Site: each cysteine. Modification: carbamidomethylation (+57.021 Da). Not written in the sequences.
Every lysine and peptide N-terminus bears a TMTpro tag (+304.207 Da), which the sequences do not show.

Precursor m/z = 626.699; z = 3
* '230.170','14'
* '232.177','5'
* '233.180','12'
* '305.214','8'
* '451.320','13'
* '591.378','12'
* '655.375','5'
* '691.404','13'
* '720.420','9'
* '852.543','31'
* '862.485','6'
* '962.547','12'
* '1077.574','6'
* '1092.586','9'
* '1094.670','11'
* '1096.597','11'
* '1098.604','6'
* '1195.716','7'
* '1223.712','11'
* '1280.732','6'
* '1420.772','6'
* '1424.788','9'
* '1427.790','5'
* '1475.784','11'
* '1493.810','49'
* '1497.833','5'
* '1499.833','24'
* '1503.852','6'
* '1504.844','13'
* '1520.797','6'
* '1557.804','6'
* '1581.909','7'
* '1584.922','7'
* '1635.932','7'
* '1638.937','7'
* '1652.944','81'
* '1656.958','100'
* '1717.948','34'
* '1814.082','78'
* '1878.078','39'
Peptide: KDLEEGM(+15.99)K
Probability correct: 90%
Modified residues: oxidation on M7
Matched intensity: 24%
Backbone bonds with an ion: 5 of 7
From protein: Nebulette isoform X1 (NEBL, A0A9F2NVJ8)
Taxon: Python bivittatus
Observed mass: 1877.075 Da
Ions assigned:
y1 451.32
y3 655.38
b2 852.54
b4 1094.67
b5 1223.71
b6 1280.73
y3-CH4SO 591.38
y4-CH4SO 720.42
y6-CH4SO 962.55
y7-CH4SO 1077.57
a5 1195.72
parent 1878.08
whole tag 305.21

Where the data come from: Organism(s): Python bivittatus. The sample: material: heart ventricle tissue; mixed: pooled feeding timepoints (TMT multiplex). The digest was prepared with trypsin. Which instrument? Q Exactive HF-X. Where isotope peaks gave a fragment's charge, it was converted to its singly charged m/z.